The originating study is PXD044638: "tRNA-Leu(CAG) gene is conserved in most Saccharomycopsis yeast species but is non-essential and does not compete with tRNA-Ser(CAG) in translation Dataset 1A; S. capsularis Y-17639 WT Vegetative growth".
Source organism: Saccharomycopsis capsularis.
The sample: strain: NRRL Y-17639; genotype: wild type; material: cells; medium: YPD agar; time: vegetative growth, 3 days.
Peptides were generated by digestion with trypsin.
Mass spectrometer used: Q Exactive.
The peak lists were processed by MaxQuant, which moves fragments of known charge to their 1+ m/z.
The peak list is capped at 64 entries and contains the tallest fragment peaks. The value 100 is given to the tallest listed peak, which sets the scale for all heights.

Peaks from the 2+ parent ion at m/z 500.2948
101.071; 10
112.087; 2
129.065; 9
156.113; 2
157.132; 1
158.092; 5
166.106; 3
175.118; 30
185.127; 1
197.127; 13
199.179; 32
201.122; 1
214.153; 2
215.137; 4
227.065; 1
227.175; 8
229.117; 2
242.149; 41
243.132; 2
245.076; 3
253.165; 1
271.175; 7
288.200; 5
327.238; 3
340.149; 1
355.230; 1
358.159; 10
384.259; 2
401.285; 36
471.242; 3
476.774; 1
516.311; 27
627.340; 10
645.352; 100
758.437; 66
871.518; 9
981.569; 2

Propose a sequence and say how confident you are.
GALIEDLLR 99%

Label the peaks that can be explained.
101.07 (a2); 112.09 (immonium R-NH3); 129.07 (b2); 157.13 (AL-CO internal); 158.09 (y1-NH3); 175.12 (y1); 185.13 (AL internal); 199.18 (LI-CO internal); 201.12 (DL-CO internal); 214.15 (a3); 215.14 (IE-CO internal); 227.07 (ED-H2O internal); 227.18 (LI internal); 229.12 (DL internal); 242.15 (b3); 243.13 (IE internal); 245.08 (ED internal); 271.18 (y2-NH3); 288.20 (y2); 327.24 (a4); 340.15 (IED-H2O internal); 355.23 (b4); 358.16 (IED internal); 384.26 (y3-NH3); 401.29 (y3); 471.24 (LIED internal); 516.31 (y4); 627.34 (y5-H2O); 645.35 (y5); 758.44 (y6); 871.52 (y7)

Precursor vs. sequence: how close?
The computed m/z is 500.2953; the error is therefore -1.0 ppm.

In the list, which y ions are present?
y1, y2, y3, y4, y5, y6 and y7.

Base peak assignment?
That peak, m/z 645.352, is y5: the last 5 residues (EDLLR), charge 1+.